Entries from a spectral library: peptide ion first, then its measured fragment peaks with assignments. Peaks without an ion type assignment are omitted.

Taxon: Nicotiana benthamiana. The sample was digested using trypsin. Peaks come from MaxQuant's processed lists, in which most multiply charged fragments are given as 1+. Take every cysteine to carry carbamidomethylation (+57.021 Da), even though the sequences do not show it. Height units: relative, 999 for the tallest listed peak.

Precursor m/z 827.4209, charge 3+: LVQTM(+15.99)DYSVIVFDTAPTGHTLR
101.071 130 immonium Q
120.081 140 immonium F
136.076 50 immonium Y
175.119 43 y1
185.165 299 a2
213.160 149 b2
228.134 57 internal VQ
230.114 27 internal QT
341.218 67 b3
346.140 76 internal FDT-H2O
362.171 32 internal VFD
364.150 28 internal FDT
583.331 50 y5
684.379 41 y6
781.432 999 y7
852.469 198 y8
936.412 83 b8-H2O
953.517 221 y9
954.425 71 b8
1035.481 155 b9-H2O
1053.492 99 b9
1068.544 223 y10
1166.576 62 b10
1215.613 410 y11
1314.681 226 y12
1427.764 118 y13
1613.865 41 y15
2250.079 31 y20-H2O
Assignment confidence: almost certain